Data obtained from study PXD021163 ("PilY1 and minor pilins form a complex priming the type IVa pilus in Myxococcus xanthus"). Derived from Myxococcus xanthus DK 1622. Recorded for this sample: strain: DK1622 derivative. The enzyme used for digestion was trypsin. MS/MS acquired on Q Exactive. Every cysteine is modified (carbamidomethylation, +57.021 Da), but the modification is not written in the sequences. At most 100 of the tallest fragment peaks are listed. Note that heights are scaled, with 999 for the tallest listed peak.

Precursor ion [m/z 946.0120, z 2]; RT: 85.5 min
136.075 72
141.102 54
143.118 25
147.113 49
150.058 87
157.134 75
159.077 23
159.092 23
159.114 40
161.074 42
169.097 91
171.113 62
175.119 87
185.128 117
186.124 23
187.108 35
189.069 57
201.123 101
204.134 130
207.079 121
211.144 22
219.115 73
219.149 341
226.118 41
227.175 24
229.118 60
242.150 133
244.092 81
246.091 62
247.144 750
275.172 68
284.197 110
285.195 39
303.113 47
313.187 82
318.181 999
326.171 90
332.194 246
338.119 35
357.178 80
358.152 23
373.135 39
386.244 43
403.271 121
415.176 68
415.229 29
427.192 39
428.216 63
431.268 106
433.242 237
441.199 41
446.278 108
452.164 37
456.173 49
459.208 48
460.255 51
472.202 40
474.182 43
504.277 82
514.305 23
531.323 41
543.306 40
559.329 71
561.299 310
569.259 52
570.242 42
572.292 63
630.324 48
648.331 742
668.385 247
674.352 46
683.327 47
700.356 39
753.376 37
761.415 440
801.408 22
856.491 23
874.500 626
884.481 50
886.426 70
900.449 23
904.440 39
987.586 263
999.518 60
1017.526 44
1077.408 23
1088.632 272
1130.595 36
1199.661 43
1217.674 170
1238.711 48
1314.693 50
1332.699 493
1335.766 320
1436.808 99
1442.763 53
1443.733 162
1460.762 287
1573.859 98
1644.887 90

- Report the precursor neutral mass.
  It comes to 1890.009 Da, via (m/z − 1.00728) × 2.

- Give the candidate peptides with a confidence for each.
  VFALQDETILISGATGAGK
Reliability: confident
Other possibilities: none in contention

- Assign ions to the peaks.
  147.113: y1 | 204.134: y2 | 275.172: y3 | 332.194: y4 | 433.242: y5 | 504.277: y6 | 561.299: y7 | 648.331: y8 | 761.415: y9 | 874.500: y10 | 987.586: y11 | 1088.632: y12 | 1217.674: y13 | 1332.699: y14 | 1460.762: y15 | 1644.887: y17 | 247.144: b2 | 318.181: b3 | 431.268: b4 | 559.329: b5 | 674.352: b6 | 904.440: b8 | 1017.526: b9 | 186.124: y2-H2O | 187.108: y2-NH3 | 415.229: y5-H2O | 630.324: y8-H2O | 856.491: y10-H2O | 1199.661: y13-H2O | 1314.693: y14-H2O | 1443.733: y15-NH3 | 886.426: b8-H2O | 999.518: b9-H2O | 219.149: a2 | 403.271: a4 | 157.134: int. AL-CO | 159.077: int. TG | 185.128: int. AL | 201.123: int. IS | 227.175: int. IL | 242.150: int. LQ | 244.092: int. QD | 313.187: int. ALQ | 357.178: int. LQD | 373.135: int. QDE | 428.216: int. ALQD | 459.208: int. DETI | 460.255: int. FALQ | 474.182: int. QDET

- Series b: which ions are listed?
  b2, b3, b4, b5, b6, b8 and b9.